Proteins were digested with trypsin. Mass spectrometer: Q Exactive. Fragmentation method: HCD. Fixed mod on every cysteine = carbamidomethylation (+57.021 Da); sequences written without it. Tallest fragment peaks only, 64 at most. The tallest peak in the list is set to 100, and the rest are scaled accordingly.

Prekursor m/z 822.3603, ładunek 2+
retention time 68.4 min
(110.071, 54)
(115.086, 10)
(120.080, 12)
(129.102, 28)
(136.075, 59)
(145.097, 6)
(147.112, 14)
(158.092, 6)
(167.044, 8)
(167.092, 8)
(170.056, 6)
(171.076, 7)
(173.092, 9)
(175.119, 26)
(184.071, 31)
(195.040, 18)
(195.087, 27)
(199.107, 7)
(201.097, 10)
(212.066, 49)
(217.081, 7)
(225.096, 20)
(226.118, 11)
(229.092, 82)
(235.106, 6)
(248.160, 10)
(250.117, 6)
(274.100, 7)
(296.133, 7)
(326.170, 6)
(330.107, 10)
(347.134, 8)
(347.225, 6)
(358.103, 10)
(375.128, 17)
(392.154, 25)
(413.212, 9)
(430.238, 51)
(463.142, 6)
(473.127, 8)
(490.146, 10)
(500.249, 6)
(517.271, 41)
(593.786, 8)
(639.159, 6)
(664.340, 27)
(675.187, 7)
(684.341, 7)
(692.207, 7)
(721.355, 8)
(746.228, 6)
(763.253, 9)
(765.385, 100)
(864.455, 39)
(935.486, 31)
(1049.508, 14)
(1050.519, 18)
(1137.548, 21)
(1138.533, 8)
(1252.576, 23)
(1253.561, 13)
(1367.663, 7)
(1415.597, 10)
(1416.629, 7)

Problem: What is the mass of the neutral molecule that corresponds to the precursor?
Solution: Taking the proton mass 1.00728 off the m/z and then multiplying by 2 gives 1642.706 Da.

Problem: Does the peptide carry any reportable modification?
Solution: Negative.

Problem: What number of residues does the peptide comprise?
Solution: A total of 15 residues.

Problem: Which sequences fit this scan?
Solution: NNYDSDAVTFSPTGR, probability 0.90

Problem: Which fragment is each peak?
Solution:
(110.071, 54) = ?
(115.086, 10) = ?
(120.080, 12) = Imm-F
(129.102, 28) = ?
(136.075, 59) = Imm-Y
(145.097, 6) = ?
(147.112, 14) = ?
(158.092, 6) = y1-NH3
(167.044, 8) = ?
(167.092, 8) = ?
(170.056, 6) = ?
(171.076, 7) = ?
(173.092, 9) = ?
(175.119, 26) = y1
(184.071, 31) = ?
(195.040, 18) = ?
(195.087, 27) = ?
(199.107, 7) = int. PT
(201.097, 10) = a2
(212.066, 49) = b2-NH3
(217.081, 7) = ?
(225.096, 20) = ?
(226.118, 11) = ?
(229.092, 82) = b2
(235.106, 6) = int. FS
(248.160, 10) = ?
(250.117, 6) = ?
(274.100, 7) = int. SDA
(296.133, 7) = ?
(326.170, 6) = ?
(330.107, 10) = ?
(347.134, 8) = ?
(347.225, 6) = ?
(358.103, 10) = ?
(375.128, 17) = b3-NH3
(392.154, 25) = b3
(413.212, 9) = y4-NH3
(430.238, 51) = y4
(463.142, 6) = ?
(473.127, 8) = ?
(490.146, 10) = ?
(500.249, 6) = y5-NH3
(517.271, 41) = y5
(593.786, 8) = ?
(639.159, 6) = ?
(664.340, 27) = y6
(675.187, 7) = ?
(684.341, 7) = ?
(692.207, 7) = b6-NH3
(721.355, 8) = ?
(746.228, 6) = ?
(763.253, 9) = b7-NH3
(765.385, 100) = y7
(864.455, 39) = y8
(935.486, 31) = y9
(1049.508, 14) = ?
(1050.519, 18) = y10
(1137.548, 21) = y11
(1138.533, 8) = ?
(1252.576, 23) = y12
(1253.561, 13) = ?
(1367.663, 7) = ?
(1415.597, 10) = ?
(1416.629, 7) = ?

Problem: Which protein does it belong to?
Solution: Proteasome core particle subunit alpha 6 (DASC09_039890, A0AAV5QPP7, Saccharomycopsis crataegensis), residues 4 to 18.

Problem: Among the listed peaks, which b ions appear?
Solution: b2 and b3.

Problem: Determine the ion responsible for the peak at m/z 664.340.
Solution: Ion y6 is the peak at m/z 664.340: the last 6 residues (FSPTGR), charge 1+.